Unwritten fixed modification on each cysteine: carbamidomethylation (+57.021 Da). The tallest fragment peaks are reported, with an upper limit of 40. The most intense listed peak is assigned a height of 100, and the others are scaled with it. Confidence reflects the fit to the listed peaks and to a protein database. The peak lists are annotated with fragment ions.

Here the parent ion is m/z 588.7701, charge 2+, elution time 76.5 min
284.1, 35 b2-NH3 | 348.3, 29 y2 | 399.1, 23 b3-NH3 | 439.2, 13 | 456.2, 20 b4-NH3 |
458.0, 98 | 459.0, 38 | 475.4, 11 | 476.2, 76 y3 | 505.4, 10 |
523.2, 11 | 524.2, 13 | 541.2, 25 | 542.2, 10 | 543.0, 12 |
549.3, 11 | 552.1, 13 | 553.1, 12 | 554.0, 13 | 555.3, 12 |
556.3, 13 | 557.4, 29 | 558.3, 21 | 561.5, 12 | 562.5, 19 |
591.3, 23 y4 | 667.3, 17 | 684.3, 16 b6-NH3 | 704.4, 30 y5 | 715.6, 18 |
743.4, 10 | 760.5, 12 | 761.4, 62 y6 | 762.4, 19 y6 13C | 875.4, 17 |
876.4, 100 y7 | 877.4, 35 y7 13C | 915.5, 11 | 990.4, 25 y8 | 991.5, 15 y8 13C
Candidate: WNDGLDQYR(+10)
Reliability: secure
Formula: C45[13C]6H71N11[15N]4O17
Error: +1.8 ppm
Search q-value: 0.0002
Neutral mass: 1175.526 Da

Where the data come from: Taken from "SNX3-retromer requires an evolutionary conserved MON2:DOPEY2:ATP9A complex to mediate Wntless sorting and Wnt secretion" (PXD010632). Sample organism: Homo sapiens. Experimental condition: strain: RPE-1; material: cell lysate; extract: GFP nanotrap immunoprecipitation; silac channels: GFP (light), GFP-SNX3 (medium), GFP-SNX12 (heavy). Proteolysis: trypsin. Spectra from LTQ Orbitrap Velos, fragmentation method CID. MS2 resolution: low (0.5 m/z tolerance).